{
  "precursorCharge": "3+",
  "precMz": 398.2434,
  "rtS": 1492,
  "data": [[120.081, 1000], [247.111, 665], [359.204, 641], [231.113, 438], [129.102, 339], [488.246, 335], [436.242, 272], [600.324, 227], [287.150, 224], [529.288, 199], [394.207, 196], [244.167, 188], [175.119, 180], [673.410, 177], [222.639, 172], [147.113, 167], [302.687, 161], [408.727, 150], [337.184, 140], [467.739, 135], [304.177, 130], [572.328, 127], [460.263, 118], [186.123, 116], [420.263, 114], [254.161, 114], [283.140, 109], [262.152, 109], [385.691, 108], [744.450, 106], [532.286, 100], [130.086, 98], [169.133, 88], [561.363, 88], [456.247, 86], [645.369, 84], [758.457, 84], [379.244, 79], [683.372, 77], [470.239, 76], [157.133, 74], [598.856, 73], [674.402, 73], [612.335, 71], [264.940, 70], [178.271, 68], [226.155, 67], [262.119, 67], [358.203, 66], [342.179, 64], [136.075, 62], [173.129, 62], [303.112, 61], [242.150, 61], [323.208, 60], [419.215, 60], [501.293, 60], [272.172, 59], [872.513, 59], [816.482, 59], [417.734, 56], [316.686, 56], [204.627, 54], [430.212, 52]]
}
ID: (+43.01)-RVHPVTTLVK (30%)
Explained peaks: y1-H2O 129.102 | y1-NH3 130.086 | y1 147.113 | b5(2+) 316.686 | b6-H2O(2+) 358.203 | y7(2+) 379.244 | b7-H2O(2+) 408.727 | b7(2+) 417.734 | b3-NH3 419.215 | b3 436.242 | y5 561.363

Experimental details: Taxon: Mus musculus. Recorded for this sample: material: testis; time: 4 weeks postnatal; extract: 80S ribosome (monosome) proteins. Digestion enzyme: trypsin. Mass spectrometer: Orbitrap Fusion Lumos. Fragmentation method: HCD.